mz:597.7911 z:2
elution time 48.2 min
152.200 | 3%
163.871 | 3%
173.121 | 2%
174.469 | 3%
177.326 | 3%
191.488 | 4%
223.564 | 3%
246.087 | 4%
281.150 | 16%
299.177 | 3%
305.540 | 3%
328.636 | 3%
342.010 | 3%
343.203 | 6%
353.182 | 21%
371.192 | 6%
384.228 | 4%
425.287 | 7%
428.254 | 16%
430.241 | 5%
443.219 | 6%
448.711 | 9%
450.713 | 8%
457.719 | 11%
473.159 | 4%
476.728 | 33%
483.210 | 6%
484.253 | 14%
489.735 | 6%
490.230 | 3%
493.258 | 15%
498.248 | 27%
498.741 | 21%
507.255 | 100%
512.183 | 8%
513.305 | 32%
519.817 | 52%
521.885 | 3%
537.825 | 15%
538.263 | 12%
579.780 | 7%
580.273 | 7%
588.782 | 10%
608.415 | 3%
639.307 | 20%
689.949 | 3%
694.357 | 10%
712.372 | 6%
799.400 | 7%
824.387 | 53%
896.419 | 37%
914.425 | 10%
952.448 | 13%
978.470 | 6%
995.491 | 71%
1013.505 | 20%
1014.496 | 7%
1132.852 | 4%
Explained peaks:
y2: 281.150
b3-18: 353.182
b3: 371.192
b8-18^2: 448.711
b8^2: 457.719
y8^2: 476.728
y4: 483.210
b9-18^2: 498.248
b9-17^2: 498.741
b9^2: 507.255
b5-18: 538.263
p-18^2: 588.782
y5: 639.307
b6-18: 694.357
b6: 712.372
b7: 799.400
y7: 824.387
b8-18: 896.419
b8: 914.425
y8: 952.448
b9-18: 995.491
b9: 1013.505
Interpretation: ELQGQRSDVY
Posterior probability: 0.99
Modified residues: none | Elemental formula: C50H79N15O19 | Calculated mass: 1193.5677 Da | Protein: TYRO protein tyrosine kinase-binding protein (TYROBP, O43914) | Precursor neutral mass: 1193.568 Da

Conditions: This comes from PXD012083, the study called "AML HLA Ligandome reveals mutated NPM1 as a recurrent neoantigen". The sample is from Homo sapiens. Recorded for this sample: material: peripheral blood mononuclear cells; clinical group: acute myeloid leukemia; extract: HLA-bound peptides (immunoprecipitation). The peptides went into the measurement without being digested by a protease. Ion dissociation was performed by CID.